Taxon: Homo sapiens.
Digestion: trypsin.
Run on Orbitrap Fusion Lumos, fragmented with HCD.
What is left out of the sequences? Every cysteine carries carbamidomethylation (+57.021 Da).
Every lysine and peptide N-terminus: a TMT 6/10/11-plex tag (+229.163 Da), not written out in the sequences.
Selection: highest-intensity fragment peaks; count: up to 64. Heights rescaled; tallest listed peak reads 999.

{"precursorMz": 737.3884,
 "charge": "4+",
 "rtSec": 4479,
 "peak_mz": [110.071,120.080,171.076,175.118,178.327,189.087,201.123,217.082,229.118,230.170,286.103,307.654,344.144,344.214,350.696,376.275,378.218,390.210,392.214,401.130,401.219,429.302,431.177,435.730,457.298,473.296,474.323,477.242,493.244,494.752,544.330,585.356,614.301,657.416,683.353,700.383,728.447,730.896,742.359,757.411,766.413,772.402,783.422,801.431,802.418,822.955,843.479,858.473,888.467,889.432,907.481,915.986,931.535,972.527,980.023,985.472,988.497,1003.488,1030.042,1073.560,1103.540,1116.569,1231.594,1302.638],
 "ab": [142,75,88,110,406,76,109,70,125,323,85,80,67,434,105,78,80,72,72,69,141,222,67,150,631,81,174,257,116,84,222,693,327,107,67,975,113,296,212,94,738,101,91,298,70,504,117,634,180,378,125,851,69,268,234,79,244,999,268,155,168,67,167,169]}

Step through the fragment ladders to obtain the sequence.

The precursor at m/z 737.3884 with charge 4+ has a neutral mass of 2945.524 Da.

y ions: C-terminus first, starting mass water plus a proton (19.018):
y1 175.118: +156.100 = R
y3 390.210: +215.092 = possibly N + T, or Q + S
y4 477.242: +87.032 = S
y5 614.301: +137.059 = H
y6 742.359: +128.058 = Q
y7 889.432: +147.073 = F
y8 988.497: +99.065 = V
What is left from the last y ion to MH+: 1958.03 = an open gap

Start at 1.007 (a proton) and follow the b series from the N-terminus:
b1 344.214: +343.207 = N with the terminal +229.16
b2 457.298: +113.084 = L/I
b3 585.356: +128.058 = Q
b4 700.383: +115.027 = D
b5 801.431: +101.048 = T
b6 888.467: +87.036 = S
b7 1003.488: +115.021 = D
b8 1116.569: +113.081 = L/I
b9 1231.594: +115.025 = D
b10 1302.638: +71.044 = A

Joining the ladders at b 1302.638 and y 988.497: 656.40 = an open gap

The steps fix NLQDTSDLDA<gap 656.40>VFQHS<gap 215.092>R, where a mass stands for residues that they leave open. L = Leu or Ile.

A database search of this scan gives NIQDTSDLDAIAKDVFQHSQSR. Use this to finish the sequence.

656.40 Da is IAK[+229.1629]D, whose residues add up to 656.406.
215.092 Da is QS, whose residues add up to 215.091.
Whole peptide: calculated 2945.525 Da, measured 2945.524.

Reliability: 99%
Peak labels: 110.071 immonium H, 120.080 immonium F, 171.076 TS-H2O internal, 175.118 y1, 189.087 TS internal, 201.123 DL-CO internal, 217.082 DT internal, 229.118 DL internal, 230.170 whole tag, 307.654 y5²⁺, 344.144 DLD internal, 344.214 b1, 390.210 y3, 429.302 a2, 431.177 SDLD internal, 457.298 b2, 473.296 KD internal, 477.242 y4, 494.752 y8²⁺, 544.330 AKD internal, 585.356 b3, 614.301 y5, 657.416 IAKD internal, 683.353 b4-NH3, 700.383 b4, 730.896 y10²⁺, 742.359 y6, 757.411 y11-H2O²⁺, 766.413 y11²⁺, 783.422 b5-H2O, 801.431 b5, 822.955 y12²⁺, 858.473 y13²⁺, 888.467 b6, 889.432 y7, 907.481 y14-NH3²⁺, 915.986 y14²⁺, 972.527 y15²⁺, 980.023 b14²⁺, 985.472 b7-H2O, 988.497 y8, 1003.488 b7, 1030.042 y16²⁺, 1073.560 y17²⁺, 1116.569 b8, 1231.594 b9, 1302.638 b10